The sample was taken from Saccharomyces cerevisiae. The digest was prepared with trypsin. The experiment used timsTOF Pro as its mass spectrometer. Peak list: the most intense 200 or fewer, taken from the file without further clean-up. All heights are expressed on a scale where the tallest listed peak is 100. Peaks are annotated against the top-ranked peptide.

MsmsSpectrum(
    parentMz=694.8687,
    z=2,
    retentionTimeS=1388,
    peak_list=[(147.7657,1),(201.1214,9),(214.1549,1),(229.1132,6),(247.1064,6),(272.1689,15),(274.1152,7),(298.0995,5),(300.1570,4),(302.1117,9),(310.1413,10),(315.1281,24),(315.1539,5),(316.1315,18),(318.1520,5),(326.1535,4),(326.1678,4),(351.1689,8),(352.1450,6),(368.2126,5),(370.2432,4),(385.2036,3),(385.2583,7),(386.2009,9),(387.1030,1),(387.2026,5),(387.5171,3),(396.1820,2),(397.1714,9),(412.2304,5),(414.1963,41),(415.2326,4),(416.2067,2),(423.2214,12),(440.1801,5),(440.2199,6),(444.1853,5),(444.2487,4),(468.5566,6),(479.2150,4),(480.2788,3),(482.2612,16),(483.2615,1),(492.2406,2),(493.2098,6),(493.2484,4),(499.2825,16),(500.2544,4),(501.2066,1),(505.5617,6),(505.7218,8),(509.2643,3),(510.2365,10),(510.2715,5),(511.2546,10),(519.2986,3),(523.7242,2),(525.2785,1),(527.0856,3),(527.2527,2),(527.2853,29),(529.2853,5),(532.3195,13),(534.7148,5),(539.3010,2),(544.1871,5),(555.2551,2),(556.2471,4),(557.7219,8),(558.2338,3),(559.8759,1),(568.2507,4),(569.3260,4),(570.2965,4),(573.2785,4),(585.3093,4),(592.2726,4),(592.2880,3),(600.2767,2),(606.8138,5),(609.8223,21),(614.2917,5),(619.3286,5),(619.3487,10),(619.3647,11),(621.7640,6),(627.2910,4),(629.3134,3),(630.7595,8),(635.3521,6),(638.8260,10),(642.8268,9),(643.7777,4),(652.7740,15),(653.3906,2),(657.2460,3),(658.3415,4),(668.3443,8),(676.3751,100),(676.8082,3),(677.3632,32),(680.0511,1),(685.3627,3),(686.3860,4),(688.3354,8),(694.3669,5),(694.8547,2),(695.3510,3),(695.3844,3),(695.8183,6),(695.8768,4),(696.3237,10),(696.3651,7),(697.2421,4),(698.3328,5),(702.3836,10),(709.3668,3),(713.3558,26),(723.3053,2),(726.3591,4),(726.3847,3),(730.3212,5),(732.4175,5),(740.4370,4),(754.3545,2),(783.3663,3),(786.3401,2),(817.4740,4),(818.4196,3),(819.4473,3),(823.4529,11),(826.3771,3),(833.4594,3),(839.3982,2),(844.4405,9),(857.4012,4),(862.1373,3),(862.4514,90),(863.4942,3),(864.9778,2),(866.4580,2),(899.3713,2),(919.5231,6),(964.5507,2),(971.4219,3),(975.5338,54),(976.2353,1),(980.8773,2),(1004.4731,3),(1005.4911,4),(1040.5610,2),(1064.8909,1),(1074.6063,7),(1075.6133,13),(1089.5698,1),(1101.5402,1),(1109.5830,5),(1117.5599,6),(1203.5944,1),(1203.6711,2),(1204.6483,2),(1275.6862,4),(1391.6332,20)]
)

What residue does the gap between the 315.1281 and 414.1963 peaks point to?
For a gap of 99.0682, the match is valine (V), with residue mass 99.0684.

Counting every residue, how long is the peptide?
Peptide length = 12 residues.

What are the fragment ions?
272.1689 = y2 +PR | 385.2583 = y3 +I | 532.3195 = y4 +F | 619.3487 = y5 +S | 676.3751 = y6 +G | 862.4514 = y7 +W | 975.5338 = y8 +L | 1074.6063 = y9 +V | 315.1281 = b3 +NAE | 414.1963 = b4 +V | 527.2853 = b5 +L | 713.3558 = b6 +W | 857.4012 = b8 +GS | 1004.4731 = b9 +F | 1117.5599 = b10 +I | 844.4405 = y7-H2O | 423.2214 = y7-NH3 2+ | 529.2853 = y9-NH3 2+ | 298.0995 = b3-NH3 | 396.1820 = b4-H2O | 397.1714 = b4-NH3 | 509.2643 = b5-H2O | 839.3982 = b8-H2O | 386.2009 = a4 | 499.2825 = a5 | 685.3627 = a6 | 1089.5698 = a10 | 387.2026 = a4 iso1

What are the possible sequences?
  NAEVLWGSFIPR | 99%

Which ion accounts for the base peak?
The m/z 676.3751 peak is y6, meaning the last 6 residues (GSFIPR), charge 1+.